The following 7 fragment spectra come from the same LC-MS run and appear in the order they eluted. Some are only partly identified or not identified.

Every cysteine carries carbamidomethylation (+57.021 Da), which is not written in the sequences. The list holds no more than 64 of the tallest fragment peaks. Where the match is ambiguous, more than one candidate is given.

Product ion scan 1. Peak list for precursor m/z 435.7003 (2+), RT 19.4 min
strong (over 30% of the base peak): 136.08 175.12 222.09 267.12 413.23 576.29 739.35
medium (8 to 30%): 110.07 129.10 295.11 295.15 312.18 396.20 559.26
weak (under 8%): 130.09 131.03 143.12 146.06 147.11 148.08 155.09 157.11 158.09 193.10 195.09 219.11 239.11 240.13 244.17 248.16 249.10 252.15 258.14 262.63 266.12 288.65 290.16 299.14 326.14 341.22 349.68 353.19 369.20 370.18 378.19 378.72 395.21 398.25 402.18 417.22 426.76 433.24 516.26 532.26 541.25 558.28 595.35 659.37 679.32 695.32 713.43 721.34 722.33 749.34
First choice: MYYTHR [99%]
Bond coverage: 5 of 5
Assignments: 175.12 -> y1+, 312.18 -> y2+, 413.23 -> y3+, 576.29 -> y4+, 288.65 -> y4++, 739.35 -> y5+, 370.18 -> y5++, 295.11 -> b2+, 157.11 -> y1-H2O+, 158.09 -> y1-NH3+, 295.15 -> y2-NH3+, 395.21 -> y3-H2O+, 396.20 -> y3-NH3+, 558.28 -> y4-H2O+, 559.26 -> y4-NH3+, 721.34 -> y5-H2O+, 722.33 -> y5-NH3+, 267.12 -> a2+, 239.11 -> internal TH, 402.18 -> internal YTH, 110.07 -> imm(H), 136.08 -> imm(Y)

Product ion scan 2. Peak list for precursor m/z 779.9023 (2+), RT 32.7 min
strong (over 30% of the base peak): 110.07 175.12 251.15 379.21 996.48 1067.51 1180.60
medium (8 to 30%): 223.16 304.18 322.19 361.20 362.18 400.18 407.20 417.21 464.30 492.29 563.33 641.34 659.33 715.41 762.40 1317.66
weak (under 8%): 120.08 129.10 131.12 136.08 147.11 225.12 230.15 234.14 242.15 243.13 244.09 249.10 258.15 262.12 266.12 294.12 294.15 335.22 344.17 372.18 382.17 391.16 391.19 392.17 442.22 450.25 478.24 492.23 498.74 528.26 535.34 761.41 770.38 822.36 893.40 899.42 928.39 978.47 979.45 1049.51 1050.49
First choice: LQHLAPEELHTDR [99%]
Bond coverage: 10 of 12
Assignments: 175.12 -> y1+, 391.19 -> y3+, 528.26 -> y4+, 641.34 -> y5+, 770.38 -> y6+, 899.42 -> y7+, 996.48 -> y8+, 498.74 -> y8++, 1067.51 -> y9+, 1180.60 -> y10+, 1317.66 -> y11+, 659.33 -> y11++, 242.15 -> b2+, 379.21 -> b3+, 492.29 -> b4+, 563.33 -> b5+, 978.47 -> y8-H2O+, 979.45 -> y8-NH3+, 1049.51 -> y9-H2O+, 1050.49 -> y9-NH3+, 225.12 -> b2-NH3+, 361.20 -> b3-H2O+, 362.18 -> b3-NH3+, 464.30 -> a4+, 535.34 -> a5+, 223.16 -> internal HL-CO, 243.13 -> internal EL, 251.15 -> internal HL, 266.12 -> internal QH, 322.19 -> internal HLA, 372.18 -> internal EEL, 450.25 -> internal QHLA, 110.07 -> imm(H)

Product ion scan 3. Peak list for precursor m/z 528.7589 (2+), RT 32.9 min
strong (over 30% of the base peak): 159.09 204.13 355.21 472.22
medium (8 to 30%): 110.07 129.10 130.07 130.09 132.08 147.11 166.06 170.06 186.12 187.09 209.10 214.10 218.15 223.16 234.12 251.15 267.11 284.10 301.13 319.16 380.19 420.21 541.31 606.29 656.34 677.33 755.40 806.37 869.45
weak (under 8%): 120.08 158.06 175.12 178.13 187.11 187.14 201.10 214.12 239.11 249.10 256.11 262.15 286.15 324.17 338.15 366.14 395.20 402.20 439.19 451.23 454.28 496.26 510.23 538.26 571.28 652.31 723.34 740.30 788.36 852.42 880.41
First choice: WNVDSVHAK as its M+1 isotope [90%]
Bond coverage: 8 of 8
Assignments: 147.11 -> y1+, 218.15 -> y2+, 355.21 -> y3+, 454.28 -> y4+, 541.31 -> y5+, 656.34 -> y6+, 755.40 -> y7+, 869.45 -> y8+, 301.13 -> b2+, 129.10 -> y1-H2O+, 130.09 -> y1-NH3+, 262.15 -> y5-H2O++, 852.42 -> y8-NH3+, 284.10 -> b2-NH3+, 324.17 -> internal SVH, 395.20 -> internal SVHA, 439.19 -> internal DSVH, 110.07 -> imm(H), 159.09 -> imm(W)

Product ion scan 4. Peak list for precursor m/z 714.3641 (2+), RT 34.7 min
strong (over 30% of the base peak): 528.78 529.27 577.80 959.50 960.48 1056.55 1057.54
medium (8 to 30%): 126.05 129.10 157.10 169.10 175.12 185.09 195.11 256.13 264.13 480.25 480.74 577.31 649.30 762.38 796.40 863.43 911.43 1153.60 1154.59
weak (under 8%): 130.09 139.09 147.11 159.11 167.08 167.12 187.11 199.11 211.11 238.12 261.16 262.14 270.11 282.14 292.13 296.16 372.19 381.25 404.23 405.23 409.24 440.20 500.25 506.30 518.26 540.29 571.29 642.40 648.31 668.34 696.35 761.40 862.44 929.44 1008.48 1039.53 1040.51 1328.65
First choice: VSSPPPTIMQQN(deam)K [45%]; alternatively VSSPPPTIMQQ(deam)NK [40%]; alternatively VSSPPPTIMQ(deam)QNK [15%]
The doubt is over which residue is modified.
Assignments (first sequence): 147.11 -> y1+, 262.14 -> y2+, 518.26 -> y4+, 649.30 -> y5+, 762.38 -> y6+, 863.43 -> y7+, 960.48 -> y8+, 480.74 -> y8++, 1057.54 -> y9+, 529.27 -> y9++, 1154.59 -> y10+, 577.80 -> y10++, 1328.65 -> y12+, 187.11 -> b2+, 129.10 -> y1-H2O+, 130.09 -> y1-NH3+, 372.19 -> y3-H2O+, 500.25 -> y4-H2O+, 1039.53 -> y9-H2O+, 1040.51 -> y9-NH3+, 169.10 -> b2-H2O+, 256.13 -> b3-H2O+, 159.11 -> a2+, 157.10 -> internal SP-CO, 167.08 -> internal SP-H2O, 167.12 -> internal PP-CO, 185.09 -> internal SP, 195.11 -> internal PP, 199.11 -> internal PT, 264.13 -> internal SPP-H2O, 282.14 -> internal SPP, 296.16 -> internal PPT, 409.24 -> internal PPTI, 506.30 -> internal PPPTI, 540.29 -> internal PPTIM, 571.29 -> internal PTIMQ, 668.34 -> internal PPTIMQ

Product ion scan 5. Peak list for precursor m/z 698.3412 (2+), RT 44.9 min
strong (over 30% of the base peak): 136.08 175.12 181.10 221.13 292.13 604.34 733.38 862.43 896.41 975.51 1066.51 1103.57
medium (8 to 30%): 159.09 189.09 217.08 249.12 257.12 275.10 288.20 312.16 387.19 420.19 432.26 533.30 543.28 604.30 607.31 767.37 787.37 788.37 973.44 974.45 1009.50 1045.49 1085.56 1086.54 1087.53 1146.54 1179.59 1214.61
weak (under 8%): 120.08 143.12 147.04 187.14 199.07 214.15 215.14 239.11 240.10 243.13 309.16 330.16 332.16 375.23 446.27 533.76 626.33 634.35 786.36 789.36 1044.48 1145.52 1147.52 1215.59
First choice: YQQLEEASASLR as its M+1 isotope [90%]
Bond coverage: 10 of 11
Assignments: 175.12 -> y1+, 288.20 -> y2+, 375.23 -> y3+, 446.27 -> y4+, 533.30 -> y5+, 604.34 -> y6+, 733.38 -> y7+, 862.43 -> y8+, 975.51 -> y9+, 1103.57 -> y10+, 292.13 -> b2+, 420.19 -> b3+, 1085.56 -> y10-H2O+, 1086.54 -> y10-NH3+, 543.28 -> y10-H2O++, 1214.61 -> y11-NH3+, 607.31 -> y11-H2O++, 275.10 -> b2-NH3+, 215.14 -> internal LE-CO, 243.13 -> internal LE, 257.12 -> internal QQ, 136.08 -> imm(Y)

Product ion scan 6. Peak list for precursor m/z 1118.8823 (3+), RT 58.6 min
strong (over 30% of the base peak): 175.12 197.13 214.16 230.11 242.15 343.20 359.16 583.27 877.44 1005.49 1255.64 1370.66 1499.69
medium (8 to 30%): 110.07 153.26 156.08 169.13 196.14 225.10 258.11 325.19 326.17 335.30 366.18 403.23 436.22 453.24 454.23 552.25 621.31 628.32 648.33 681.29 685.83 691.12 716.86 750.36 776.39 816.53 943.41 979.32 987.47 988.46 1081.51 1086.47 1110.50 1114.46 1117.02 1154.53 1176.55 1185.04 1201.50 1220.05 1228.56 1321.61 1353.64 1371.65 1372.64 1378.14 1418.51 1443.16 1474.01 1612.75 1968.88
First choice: QLTQELSVSHAQQEYLEN(deam)HIQTQSSALDR [99%]
Bond coverage: 14 of 28
Assignments: 175.12 -> y1+, 403.23 -> y3+, 648.33 -> y6+, 776.39 -> y7+, 877.44 -> y8+, 1005.49 -> y9+, 1255.64 -> y11+, 628.32 -> y11++, 1370.66 -> y12+, 685.83 -> y12++, 1499.69 -> y13+, 750.36 -> y13++, 1185.04 -> y20++, 1228.56 -> y21++, 1321.61 -> y23++, 242.15 -> b2+, 343.20 -> b3+, 987.47 -> y9-H2O+, 988.46 -> y9-NH3+, 1353.64 -> y12-NH3+, 1176.55 -> y20-NH3++, 1220.05 -> y21-NH3++, 325.19 -> b3-H2O+, 326.17 -> b3-NH3+, 453.24 -> b4-H2O+, 454.23 -> b4-NH3+, 583.27 -> b5-NH3+, 716.86 -> b13-H2O++, 1110.50 -> b19-NH3++, 214.16 -> a2+, 225.10 -> internal SH, 230.11 -> internal TQ, 258.11 -> internal QE, 359.16 -> internal TQE, 366.18 -> internal N(deam)HI, 110.07 -> imm(H)

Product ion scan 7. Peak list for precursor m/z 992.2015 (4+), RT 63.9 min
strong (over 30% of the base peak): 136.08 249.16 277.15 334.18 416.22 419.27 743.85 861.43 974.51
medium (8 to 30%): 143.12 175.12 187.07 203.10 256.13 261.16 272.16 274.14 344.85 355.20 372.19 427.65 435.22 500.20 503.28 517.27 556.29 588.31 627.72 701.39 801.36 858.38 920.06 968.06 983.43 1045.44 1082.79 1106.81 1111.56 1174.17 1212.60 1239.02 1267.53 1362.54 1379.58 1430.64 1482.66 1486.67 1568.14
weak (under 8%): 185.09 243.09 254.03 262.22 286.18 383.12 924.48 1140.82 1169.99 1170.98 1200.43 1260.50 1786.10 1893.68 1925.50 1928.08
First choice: LYGITTALSQCPQGHNYCSVNN(deam)GGCTHLCLATPGSR [90%]
Bond coverage: 17 of 35
Assignments: 175.12 -> y1+, 416.22 -> y4+, 517.27 -> y5+, 588.31 -> y6+, 701.39 -> y7+, 861.43 -> y8+, 974.51 -> y9+, 1111.56 -> y10+, 556.29 -> y10++, 1212.60 -> y11+, 1486.67 -> y14+, 743.85 -> y14++, 801.36 -> y15++, 858.38 -> y16++, 1169.99 -> y21++, 1379.58 -> y25++, 920.06 -> y25+++, 1082.79 -> y29+++, 277.15 -> b2+, 334.18 -> b3+, 249.16 -> a2+, 185.09 -> internal TT-H2O, 203.10 -> internal TT, 256.13 -> internal TPG, 272.16 -> internal GIT, 274.14 -> internal TTA, 286.18 -> internal TAL, 435.22 -> internal YGIT, 136.08 -> imm(Y)

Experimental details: The sample material stems from Homo sapiens. The sample: clinical group: histologically normal; time: adult; material: urinary bladder; extract: basic reversed-phase peptide fractionation; method: basic reversed-phase fractionation, LTQ Orbitrap Elite; fraction: 03. Proteins were proteolysed with trypsin. Dissociation method: HCD.